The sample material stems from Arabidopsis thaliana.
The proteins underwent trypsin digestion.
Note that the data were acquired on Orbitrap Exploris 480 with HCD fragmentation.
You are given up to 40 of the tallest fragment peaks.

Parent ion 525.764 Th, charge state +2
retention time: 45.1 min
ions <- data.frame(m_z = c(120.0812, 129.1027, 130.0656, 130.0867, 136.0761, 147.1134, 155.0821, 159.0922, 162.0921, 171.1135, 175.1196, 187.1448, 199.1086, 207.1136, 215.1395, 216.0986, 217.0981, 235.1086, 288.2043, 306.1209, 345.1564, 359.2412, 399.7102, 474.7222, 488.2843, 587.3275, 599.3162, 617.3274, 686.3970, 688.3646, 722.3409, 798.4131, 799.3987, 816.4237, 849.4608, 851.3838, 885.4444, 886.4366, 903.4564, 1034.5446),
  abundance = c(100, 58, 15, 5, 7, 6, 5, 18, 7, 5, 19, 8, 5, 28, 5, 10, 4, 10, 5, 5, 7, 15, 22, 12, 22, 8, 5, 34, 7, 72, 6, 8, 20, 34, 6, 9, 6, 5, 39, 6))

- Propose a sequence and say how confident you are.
  FSQAEEALR (0.99)

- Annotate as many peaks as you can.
  175.1196 (y1); 288.2043 (y2); 359.2412 (y3); 488.2843 (y4); 617.3274 (y5); 688.3646 (y6); 816.4237 (y7); 903.4564 (y8); 235.1086 (b2); 599.3162 (y5-H2O); 798.4131 (y7-H2O); 799.3987 (y7-NH3); 399.7102 (y7-H2O^2); 885.4444 (y8-H2O); 886.4366 (y8-NH3); 217.0981 (b2-H2O); 345.1564 (b3-H2O); 207.1136 (a2); 216.0986 (int SQ); 120.0812 (imm. F)

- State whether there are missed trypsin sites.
  Zero missed sites.

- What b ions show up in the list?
  b2.

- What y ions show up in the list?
  y1, y2, y3, y4, y5, y6, y7 and y8.